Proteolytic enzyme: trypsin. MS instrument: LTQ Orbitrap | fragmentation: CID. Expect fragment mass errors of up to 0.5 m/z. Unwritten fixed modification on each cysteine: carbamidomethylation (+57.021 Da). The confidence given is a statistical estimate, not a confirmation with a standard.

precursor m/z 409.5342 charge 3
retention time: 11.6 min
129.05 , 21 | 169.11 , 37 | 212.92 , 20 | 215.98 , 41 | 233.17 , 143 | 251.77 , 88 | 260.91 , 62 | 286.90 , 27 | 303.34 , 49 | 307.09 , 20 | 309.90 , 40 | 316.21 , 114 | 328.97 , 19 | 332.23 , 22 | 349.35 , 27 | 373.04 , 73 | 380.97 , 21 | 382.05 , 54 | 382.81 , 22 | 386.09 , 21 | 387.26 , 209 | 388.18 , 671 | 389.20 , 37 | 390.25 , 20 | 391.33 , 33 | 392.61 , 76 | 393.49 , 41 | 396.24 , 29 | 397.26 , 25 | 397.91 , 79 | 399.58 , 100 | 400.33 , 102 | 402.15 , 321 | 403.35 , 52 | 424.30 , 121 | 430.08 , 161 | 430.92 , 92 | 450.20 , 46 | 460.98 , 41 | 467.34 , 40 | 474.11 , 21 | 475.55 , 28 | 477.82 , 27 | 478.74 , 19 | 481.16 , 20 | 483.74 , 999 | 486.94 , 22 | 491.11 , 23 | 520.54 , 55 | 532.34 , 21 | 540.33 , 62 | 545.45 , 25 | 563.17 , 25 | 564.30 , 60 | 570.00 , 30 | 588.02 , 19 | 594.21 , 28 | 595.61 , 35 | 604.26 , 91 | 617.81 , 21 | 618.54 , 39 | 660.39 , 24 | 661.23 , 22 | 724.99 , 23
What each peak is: 233.17 is a2, 251.77 is y5(2+), 316.21 is y6(2+), 402.15 is y8(2+), 424.30 is b3, 481.16 is b4, 483.74 is y9(2+)
ID: M[+15.9949]IYGDEAKAGR (99%)
Modifications: oxidation on M1 | Theoretical neutral mass: 1225.5761 Da | Error: +3.8 ppm | Share of listed intensity explained: 36% | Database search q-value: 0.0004 | Precursor neutral mass: 1225.581 Da | Residues the ladder does not order: M1-I2, A7-R11